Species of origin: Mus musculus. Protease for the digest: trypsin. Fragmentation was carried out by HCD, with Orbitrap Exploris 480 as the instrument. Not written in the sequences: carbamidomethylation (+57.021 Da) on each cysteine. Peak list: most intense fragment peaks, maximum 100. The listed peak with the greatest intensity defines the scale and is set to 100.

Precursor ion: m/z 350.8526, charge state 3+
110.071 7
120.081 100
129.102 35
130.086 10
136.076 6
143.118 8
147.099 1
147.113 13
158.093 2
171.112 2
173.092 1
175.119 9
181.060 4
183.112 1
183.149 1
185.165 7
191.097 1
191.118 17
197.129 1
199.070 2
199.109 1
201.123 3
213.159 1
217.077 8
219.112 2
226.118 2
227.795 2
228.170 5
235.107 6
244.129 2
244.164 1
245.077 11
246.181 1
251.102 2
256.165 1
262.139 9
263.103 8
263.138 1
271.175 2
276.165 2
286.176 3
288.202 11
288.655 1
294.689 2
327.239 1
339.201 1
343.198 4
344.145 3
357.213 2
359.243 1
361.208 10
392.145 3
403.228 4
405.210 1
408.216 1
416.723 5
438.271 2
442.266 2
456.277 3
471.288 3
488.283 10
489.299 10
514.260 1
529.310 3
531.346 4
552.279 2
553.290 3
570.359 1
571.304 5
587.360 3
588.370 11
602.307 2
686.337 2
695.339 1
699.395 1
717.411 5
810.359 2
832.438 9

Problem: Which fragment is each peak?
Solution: 120.081 [imm(F)], 129.102 [y_1-H2O], 130.086 [y_1-NH3], 147.113 [y_1], 191.118 [a_2], 219.112 [b_2], 228.170 [int. VK], 235.107 [int. FD-CO], 244.129 [y_2-H2O], 245.077 [int. DE], 262.139 [y_2], 263.103 [int. FD], 286.176 [y_5-NH3^2+], 294.689 [y_5^2+], 327.239 [int. VKV], 339.201 [int. EVK-H2O], 343.198 [y_3-H2O], 344.145 [int. DEV], 357.213 [int. EVK], 361.208 [y_3], 392.145 [int. FDE], 416.723 [y_7^2+], 442.266 [int. VKVD], 456.277 [int. EVKV], 471.288 [y_4-H2O], 489.299 [y_4], 570.359 [y_5-H2O], 588.370 [y_5], 699.395 [y_6-H2O], 717.411 [y_6], 832.438 [y_7]

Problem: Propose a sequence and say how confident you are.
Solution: AFDEVKVDK, very strong

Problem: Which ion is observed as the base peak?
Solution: The m/z 120.081 peak is imm(F), meaning the immonium ion of phenylalanine.

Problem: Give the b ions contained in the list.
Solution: b2.

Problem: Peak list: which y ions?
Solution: y1, y2, y3, y4, y5, y6 and y7.